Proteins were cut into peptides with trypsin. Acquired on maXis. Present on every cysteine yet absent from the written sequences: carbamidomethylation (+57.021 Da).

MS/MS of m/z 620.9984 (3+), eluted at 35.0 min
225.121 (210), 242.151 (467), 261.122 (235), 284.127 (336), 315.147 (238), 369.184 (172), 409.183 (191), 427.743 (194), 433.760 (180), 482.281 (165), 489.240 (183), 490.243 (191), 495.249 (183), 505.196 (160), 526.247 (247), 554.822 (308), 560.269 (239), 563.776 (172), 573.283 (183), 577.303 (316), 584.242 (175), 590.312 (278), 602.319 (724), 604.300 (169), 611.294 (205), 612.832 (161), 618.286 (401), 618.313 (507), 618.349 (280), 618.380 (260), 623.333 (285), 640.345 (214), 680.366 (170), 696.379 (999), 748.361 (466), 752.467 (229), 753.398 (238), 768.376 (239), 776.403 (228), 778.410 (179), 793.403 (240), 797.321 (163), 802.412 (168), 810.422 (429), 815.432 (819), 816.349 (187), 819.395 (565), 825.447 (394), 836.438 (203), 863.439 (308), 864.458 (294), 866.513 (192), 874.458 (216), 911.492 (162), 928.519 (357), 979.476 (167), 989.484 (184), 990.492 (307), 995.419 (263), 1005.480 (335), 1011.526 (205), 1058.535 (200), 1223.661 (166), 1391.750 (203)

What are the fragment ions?
b2-NH3 (225.121) | b2 (242.151) | y7 2+ (433.760) | int(PADLE) (526.247) | y9 2+ (554.822) | y12 2+ (696.379) | y6 (752.467) | y13 2+ (753.398) | y14 2+ (810.422) | y7 (866.513) | y15 2+ (874.458) | y10 (1223.661) | y12 (1391.750)

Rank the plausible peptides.
LQNNPADLENHEILLK, 0.99